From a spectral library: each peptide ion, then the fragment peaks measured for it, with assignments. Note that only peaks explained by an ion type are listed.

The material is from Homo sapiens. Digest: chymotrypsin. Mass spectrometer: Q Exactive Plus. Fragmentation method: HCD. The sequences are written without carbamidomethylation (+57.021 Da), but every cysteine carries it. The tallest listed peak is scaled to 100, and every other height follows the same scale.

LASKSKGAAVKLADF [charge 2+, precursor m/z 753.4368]
120.081 14 imm. F
157.133 26 a2
166.086 20 y1
185.128 40 b2
187.070 8 internal AD
198.124 13 internal SK-H2O
200.102 14 internal GAA
216.134 57 internal SK
272.159 14 b3
281.113 27 y2
299.171 11 internal GAAV
300.155 11 internal LAD
400.256 12 b4
428.251 11 internal KLAD
465.231 7 y4
487.288 24 b5
521.323 45 b11²⁺
568.860 38 b12-H2O²⁺
577.865 66 b12²⁺
593.328 31 y5
613.384 77 b13²⁺
615.384 13 b6
617.858 8 y12²⁺
661.377 25 y13²⁺
670.897 100 b14²⁺
672.394 7 b7
692.389 9 y6
696.899 12 y14²⁺
743.433 9 b8
744.424 21 precursor-H2O²⁺
763.425 8 y7
814.476 17 b9
891.495 25 y9
913.542 58 b10
1019.582 14 y10
1041.636 22 b11
1106.620 28 y11
Probability correct: 0.99

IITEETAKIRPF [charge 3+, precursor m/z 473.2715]
102.055 7 imm. E
120.081 11 imm. F
166.086 3 y1
187.144 7 internal IT-CO
197.128 5 internal IT-H2O
199.180 80 a2
200.140 4 internal AK
203.102 27 internal TE-CO
213.086 6 internal TE-H2O
215.139 5 internal IT
227.175 14 b2
231.097 36 internal TE
241.081 3 internal EE-H2O
259.092 3 internal EE
263.139 13 y2
330.713 2 y5²⁺
342.129 5 internal TEE-H2O
360.140 11 internal TEE
366.232 2 y6²⁺
416.755 9 y7²⁺
419.239 15 y3
461.186 4 internal TEET
481.275 18 y8²⁺
532.323 22 y4
536.792 8 y9-H2O²⁺
545.797 15 y9²⁺
587.315 11 y10-H2O²⁺
596.321 100 y10²⁺
643.857 8 y11-H2O²⁺
652.863 25 y11²⁺
660.418 24 y5
731.454 25 y6
832.502 28 y7
943.535 4 y8-H2O
961.544 27 y8
1090.590 8 y9
Probability correct: 0.99